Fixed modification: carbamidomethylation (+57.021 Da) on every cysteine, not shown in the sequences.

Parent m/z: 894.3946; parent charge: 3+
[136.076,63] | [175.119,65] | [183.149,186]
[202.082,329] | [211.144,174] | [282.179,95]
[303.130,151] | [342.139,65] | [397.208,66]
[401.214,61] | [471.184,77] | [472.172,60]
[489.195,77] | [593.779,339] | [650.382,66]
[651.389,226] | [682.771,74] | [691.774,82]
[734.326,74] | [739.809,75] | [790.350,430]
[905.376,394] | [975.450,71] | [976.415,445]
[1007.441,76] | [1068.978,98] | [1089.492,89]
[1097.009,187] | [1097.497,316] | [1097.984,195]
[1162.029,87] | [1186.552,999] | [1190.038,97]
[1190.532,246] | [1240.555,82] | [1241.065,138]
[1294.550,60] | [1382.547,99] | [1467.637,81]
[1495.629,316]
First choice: SNTGEGGEESDRYIPLAN(+0.98)GSMNPER, confident, 98%
PTMs: deamidation on N18; Formula: C108H169N33O45S; Calculated monoisotopic mass: 2680.1671 Da; Precursor error: -1.9 ppm; Share of listed intensity explained: 80%; Residues the ladder does not order: S1-N2, G4-E5, G6-E8, E9-Y13, G19-N22, P23-E24
Annotated peaks:
1186.552,y(11)
976.415,y(9)
790.350,y(7)
905.376,y(8)
593.779,y(11)++
202.082,b(2)
1495.629,b(14)
1190.532,y(22)++ M+1
183.149,int(IP-CO)
211.144,int(IP)
303.130,b(3)
1241.065,y(23)++ M+1
1382.547,b(13)
1190.038,y(22)++
282.179,int(PLA)
1089.492,y(10)
691.774,b(13)++
1240.555,y(23)++
1467.637,a(14)
489.195,b(5)
471.184,b(5)-H2O
739.809,b(14)-NH3++
682.771,b(13)-H2O++
975.450,y(17)++
397.208,int(PLAN(+0.98))
342.139,b(4)-H2O
175.119,y(1)
136.076,imm(Y)
401.214,y(3)
472.172,b(5)-NH3

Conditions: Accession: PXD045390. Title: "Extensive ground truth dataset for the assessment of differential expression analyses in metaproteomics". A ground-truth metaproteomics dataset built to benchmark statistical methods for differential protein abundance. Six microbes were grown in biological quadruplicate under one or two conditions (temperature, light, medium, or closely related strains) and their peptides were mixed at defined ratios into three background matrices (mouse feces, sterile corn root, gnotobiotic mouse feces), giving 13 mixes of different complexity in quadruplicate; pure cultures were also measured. Enzymatic digestion was performed using trypsin. Acquisition details: instrument Orbitrap Exploris 480, fragmentation HCD.